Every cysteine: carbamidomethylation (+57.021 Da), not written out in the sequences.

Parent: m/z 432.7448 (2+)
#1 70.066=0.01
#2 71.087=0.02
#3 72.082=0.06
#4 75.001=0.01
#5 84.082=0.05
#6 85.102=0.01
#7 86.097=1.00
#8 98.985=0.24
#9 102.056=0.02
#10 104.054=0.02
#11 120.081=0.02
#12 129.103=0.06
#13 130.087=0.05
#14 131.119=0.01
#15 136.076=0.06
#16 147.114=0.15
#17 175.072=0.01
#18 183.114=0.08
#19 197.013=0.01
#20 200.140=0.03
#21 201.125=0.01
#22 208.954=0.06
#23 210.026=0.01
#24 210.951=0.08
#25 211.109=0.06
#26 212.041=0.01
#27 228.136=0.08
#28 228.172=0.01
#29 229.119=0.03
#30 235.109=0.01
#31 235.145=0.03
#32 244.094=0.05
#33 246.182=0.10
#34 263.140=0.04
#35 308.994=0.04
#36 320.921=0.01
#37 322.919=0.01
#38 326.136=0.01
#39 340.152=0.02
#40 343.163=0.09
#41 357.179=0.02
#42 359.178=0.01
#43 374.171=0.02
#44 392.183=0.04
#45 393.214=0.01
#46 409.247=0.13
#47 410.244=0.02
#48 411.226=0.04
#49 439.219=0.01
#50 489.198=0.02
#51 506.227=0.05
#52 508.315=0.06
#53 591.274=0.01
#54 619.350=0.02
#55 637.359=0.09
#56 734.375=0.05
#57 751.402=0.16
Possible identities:
1) LNEVYVK 99%
PTMs: none
Calculated mass: 863.4753 Da
Mass error: -0.3 ppm
Bond coverage: 6 of 6
Annotation: y1 (147.114), y2 (246.182), y3 (409.247), y4 (508.315), y5 (637.359), y6 (751.402), b2 (228.136), b3 (357.179), y1-H2O (129.103), y1-NH3 (130.087), y2-H2O (228.172), y5-H2O (619.350), y6-NH3 (734.375), b2-NH3 (211.109), b3-NH3 (340.152), b4-NH3 (439.219), a2 (200.140), internal EV-CO (201.125), internal EV (229.119), internal VY-CO (235.145), internal NE (244.094), internal VY (263.140), internal NEV (343.163), internal EVY-H2O (374.171), internal EVY (392.183), internal NEVY (506.227), immonium V (72.082), immonium K-NH3 (84.082), immonium L/I (86.097), immonium E (102.056), immonium Y (136.076)

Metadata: The protease used was trypsin. The mass spectrometer used for acquisition was Q Exactive.